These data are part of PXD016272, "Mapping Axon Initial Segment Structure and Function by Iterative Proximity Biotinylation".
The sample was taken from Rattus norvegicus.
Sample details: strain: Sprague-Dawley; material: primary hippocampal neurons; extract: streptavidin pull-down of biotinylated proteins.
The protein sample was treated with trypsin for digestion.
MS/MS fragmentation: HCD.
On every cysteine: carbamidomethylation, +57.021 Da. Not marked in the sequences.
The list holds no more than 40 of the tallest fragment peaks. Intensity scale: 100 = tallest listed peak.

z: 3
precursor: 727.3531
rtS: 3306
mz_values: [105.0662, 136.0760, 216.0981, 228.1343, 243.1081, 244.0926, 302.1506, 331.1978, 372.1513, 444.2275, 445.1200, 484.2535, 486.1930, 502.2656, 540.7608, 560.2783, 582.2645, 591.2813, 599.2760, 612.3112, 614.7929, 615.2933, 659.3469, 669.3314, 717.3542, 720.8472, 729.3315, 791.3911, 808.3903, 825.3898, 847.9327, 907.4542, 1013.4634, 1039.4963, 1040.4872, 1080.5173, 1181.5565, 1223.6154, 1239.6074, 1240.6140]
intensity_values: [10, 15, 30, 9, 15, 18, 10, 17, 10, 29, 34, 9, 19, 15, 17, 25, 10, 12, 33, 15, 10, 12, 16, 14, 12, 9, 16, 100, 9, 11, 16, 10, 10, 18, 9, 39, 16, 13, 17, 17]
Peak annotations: 825.3898: y8, 1080.5173: y11 +PAS, 540.7608: y11^2+, 1181.5565: y12 +T, 591.2813: y12^2+, 669.3314: y14^2+ +GV, 791.3911: y16^2+ +PF, 847.9327: y17^2+ +L, 244.0926: b2 +DQ, 372.1513: b3 +Q, 486.1930: b4 +N, 599.2760: b5 +L, 216.0981: a2, 228.1343: internal NL, 243.1081: internal QN, 302.1506: internal PFG, 484.2535: internal QQNL, 502.2656: internal PFGVT
Candidate: DQQNLPFGVTPASPSGHSQGR - 0.90
Calculated mass: 2179.0406 Da
Error: -1.5 ppm
Explained intensity: 54%
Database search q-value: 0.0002
Organism: Rattus norvegicus
Neutral mass: 2179.037 Da